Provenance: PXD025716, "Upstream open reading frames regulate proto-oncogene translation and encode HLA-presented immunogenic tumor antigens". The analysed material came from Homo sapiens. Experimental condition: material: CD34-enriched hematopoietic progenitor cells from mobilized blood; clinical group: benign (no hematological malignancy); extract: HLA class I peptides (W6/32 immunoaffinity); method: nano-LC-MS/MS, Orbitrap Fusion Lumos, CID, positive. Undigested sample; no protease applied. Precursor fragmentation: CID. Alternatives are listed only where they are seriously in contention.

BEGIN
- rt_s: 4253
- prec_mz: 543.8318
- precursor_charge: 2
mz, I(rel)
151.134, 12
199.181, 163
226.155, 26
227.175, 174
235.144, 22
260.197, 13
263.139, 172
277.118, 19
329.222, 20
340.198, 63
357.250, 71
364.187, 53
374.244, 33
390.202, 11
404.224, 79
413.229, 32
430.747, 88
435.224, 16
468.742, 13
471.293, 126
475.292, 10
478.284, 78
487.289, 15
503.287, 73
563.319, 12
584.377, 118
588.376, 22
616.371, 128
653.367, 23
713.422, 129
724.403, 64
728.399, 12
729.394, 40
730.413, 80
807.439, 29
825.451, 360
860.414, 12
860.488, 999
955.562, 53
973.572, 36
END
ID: ILFEINPKL (99%)
PTMs: none | Chemical formula: C53H87N11O13 | Calculated monoisotopic mass: 1085.6485 Da | Precursor mass error: +0.5 ppm | Matched intensity: 72% | Cleavages seen: 8 of 8 | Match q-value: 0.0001 | From protein: ATP-binding cassette sub-family A member 13 (ABCA13, Q86UQ4) | Position in protein: 826-834 | Organism: Homo sapiens | Observed mass: 1085.649 Da
Assignments: 860.49 y7; 227.18 b2; 199.18 a2; 713.42 y6; 616.37 b5; 471.29 y4; 584.38 y5; 430.75 y7++; 730.41 b6; 478.28 b8++; 503.29 b4; 357.25 y3; 340.20 internal-NPK; 955.56 b8; 973.57 y8; 374.24 b3; 226.16 internal-PK; 588.38 a5; 277.12 internal-FE; 487.29 y8++; 260.20 y2; 390.20 internal-LFE; 475.29 a4
Probable second peptide in the scan: YVPPPVATPF/2 at m/z 544.30, with 263.14 b2; 364.19 y3; 435.22 y4; 653.37 b6; 724.40 b7; 728.40 y7; 825.45 b8